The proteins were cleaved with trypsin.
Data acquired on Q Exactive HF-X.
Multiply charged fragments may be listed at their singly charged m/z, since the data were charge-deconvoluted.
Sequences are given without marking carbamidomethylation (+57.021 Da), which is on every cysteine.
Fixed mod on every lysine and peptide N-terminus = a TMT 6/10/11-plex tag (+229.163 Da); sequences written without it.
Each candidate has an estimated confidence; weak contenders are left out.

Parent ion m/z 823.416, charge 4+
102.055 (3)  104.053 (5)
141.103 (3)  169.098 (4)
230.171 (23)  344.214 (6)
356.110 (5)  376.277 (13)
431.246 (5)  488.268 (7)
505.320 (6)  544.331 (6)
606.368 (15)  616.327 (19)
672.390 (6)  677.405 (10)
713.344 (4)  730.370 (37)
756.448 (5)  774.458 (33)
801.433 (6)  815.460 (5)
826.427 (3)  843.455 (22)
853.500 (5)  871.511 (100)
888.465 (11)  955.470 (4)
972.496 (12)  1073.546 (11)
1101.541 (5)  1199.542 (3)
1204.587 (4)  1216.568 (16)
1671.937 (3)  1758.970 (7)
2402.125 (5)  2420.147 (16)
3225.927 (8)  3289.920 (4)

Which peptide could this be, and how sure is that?
1) NSGQNLEEDMGQSEQKADPPATEK (confidence 99%)

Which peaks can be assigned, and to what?
imm E	102.055
imm M	104.053
PA-CO internal	141.103
PA internal	169.098
cleaved tag	230.171
b1	344.214
y1	376.277
b2	431.246
b3	488.268
y2	505.320
KAD internal	544.331
y3	606.368
b4	616.327
QKAD internal	672.390
y4	677.405
b5-NH3	713.344
b5	730.370
y5-H2O	756.448
y5	774.458
a6	815.460
b6-NH3	826.427
b6	843.455
y6-H2O	853.500
y6	871.511
b7-NH3	955.470
b7	972.496
a8	1073.546
b8	1101.541
b9-NH3	1199.542
b9	1216.568
y11	1671.937
y12	1758.970
b18-H2O	2402.125
b18	2420.147

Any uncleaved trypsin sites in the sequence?
Count: 1. Location: after K16.

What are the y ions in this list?
y1, y2, y3, y4, y5, y6, y11 and y12.